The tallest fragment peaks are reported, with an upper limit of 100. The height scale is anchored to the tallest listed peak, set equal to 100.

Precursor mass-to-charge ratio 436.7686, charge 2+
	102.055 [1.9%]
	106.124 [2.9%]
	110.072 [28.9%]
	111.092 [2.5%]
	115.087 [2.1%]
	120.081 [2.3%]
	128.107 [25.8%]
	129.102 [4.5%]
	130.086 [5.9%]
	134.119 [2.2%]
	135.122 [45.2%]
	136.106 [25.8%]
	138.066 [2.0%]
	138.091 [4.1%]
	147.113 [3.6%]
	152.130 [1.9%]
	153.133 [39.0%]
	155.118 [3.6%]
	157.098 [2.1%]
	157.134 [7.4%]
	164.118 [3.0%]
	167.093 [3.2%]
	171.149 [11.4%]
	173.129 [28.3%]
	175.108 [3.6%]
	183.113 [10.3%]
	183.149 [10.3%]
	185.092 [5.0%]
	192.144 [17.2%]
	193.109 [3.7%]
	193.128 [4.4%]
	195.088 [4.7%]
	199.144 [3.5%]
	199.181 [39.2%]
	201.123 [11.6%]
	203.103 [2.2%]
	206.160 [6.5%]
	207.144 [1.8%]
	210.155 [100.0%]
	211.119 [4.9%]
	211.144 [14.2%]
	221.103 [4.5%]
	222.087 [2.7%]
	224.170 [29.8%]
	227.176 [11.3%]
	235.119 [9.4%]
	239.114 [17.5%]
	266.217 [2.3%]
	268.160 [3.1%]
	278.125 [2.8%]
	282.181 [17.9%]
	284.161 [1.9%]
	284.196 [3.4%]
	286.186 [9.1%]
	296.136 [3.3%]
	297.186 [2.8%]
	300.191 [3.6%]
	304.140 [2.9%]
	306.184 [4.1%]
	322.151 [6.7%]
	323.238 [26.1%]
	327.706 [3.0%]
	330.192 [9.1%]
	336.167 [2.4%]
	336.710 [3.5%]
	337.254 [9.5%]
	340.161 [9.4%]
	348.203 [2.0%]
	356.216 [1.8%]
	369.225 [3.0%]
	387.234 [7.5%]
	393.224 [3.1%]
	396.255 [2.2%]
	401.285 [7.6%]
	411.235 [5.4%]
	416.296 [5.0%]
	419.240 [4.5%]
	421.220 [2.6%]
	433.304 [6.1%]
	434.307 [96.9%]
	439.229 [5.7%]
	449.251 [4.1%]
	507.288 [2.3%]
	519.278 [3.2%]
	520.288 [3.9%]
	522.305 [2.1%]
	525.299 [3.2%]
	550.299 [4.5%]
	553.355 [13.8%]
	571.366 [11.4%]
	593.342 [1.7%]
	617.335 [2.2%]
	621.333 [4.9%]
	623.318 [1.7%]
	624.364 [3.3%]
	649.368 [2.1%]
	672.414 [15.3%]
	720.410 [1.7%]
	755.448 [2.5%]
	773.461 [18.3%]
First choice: VTTHPLAK(+6.02)
Certainty: 99%
Runners-up: none
Modified residues: a heavy SILAC label on K8
Chemical formula: C33[13C]6H67N11O11
Calculated mass: 871.5223 Da
Cleavages seen: 7 of 7
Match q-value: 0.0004
Taxon: Mus musculus
Stretches of unproven order: none
Annotation: y1 = 153.133; y2 = 224.170; y3 = 337.254; y4 = 434.307; y5 = 571.366; y5(2+) = 286.186; y6 = 672.414; y6(2+) = 336.710; y7 = 773.461; y7(2+) = 387.234; b2 = 201.123; b4 = 439.229; b6 = 649.368; b7 = 720.410; y1-H2O = 135.122; y1-NH3 = 136.106; y2-H2O = 206.160; y2-NH3 = 207.144; y4-H2O = 416.296; y6-H2O(2+) = 327.706; y7-H2O = 755.448; b2-H2O = 183.113; b3-H2O = 284.161; b4-H2O = 421.220; a2 = 173.129; a4 = 411.235; int PLA = 282.181; int TTH-H2O = 322.151; int THP = 336.167; int TTH = 340.161; int HPL = 348.203; int HPLA = 419.240; int THPL = 449.251; immonium H = 110.072

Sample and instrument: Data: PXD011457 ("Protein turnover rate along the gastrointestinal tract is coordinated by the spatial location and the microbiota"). Species of origin: Mus musculus. Experimental condition: treatment: germ-free. Digest: trypsin. Fragmentation was done with HCD.